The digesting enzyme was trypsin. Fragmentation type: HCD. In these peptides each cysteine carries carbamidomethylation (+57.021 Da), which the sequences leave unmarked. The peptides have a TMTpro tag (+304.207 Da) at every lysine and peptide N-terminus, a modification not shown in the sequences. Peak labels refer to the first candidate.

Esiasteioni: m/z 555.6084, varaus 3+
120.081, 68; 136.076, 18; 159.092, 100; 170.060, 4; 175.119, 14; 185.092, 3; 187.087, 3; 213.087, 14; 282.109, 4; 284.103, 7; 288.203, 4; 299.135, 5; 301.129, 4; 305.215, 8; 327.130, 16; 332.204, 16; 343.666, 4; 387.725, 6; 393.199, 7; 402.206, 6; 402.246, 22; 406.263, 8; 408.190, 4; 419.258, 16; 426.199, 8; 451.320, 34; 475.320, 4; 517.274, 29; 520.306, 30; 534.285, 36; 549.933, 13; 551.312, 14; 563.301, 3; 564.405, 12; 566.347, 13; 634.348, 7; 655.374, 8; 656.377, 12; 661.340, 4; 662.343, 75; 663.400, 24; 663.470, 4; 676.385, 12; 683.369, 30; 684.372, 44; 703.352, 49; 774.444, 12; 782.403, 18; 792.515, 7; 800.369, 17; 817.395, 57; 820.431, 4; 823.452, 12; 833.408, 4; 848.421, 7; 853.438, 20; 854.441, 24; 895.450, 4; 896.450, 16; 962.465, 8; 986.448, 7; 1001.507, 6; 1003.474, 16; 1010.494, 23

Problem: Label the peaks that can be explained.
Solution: 159.092 W immonium, 662.343 b_3, 817.395 y_6, 703.352 y_5, 534.285 b_2, 517.274 y_4, 402.246 y_3, 800.369 y_6-17, 419.258 b_1, 1003.474 y_7, 175.119 y_1, 549.933 precursor-17^3+, 305.215 cleaved tag, 962.465 b_5, 848.421 b_4, 634.348 a_3, 986.448 y_7-17, 301.129 internal WN, 343.666 y_5-17^2+, 288.203 y_2, 820.431 a_4

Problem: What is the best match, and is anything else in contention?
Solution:
- NDQWNWDNIR, probability 0.99

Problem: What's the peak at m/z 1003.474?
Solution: That's y_7 at m/z 1003.474, in other words the last 7 residues (WNWDNIR), charge 1+.

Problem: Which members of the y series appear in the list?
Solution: y1, y2, y3, y4, y5, y6 and y7.

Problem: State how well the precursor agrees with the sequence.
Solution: Since the calculated m/z is 555.6082, the error works out to +0.4 ppm.

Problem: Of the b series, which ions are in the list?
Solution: b1, b2, b3, b4 and b5.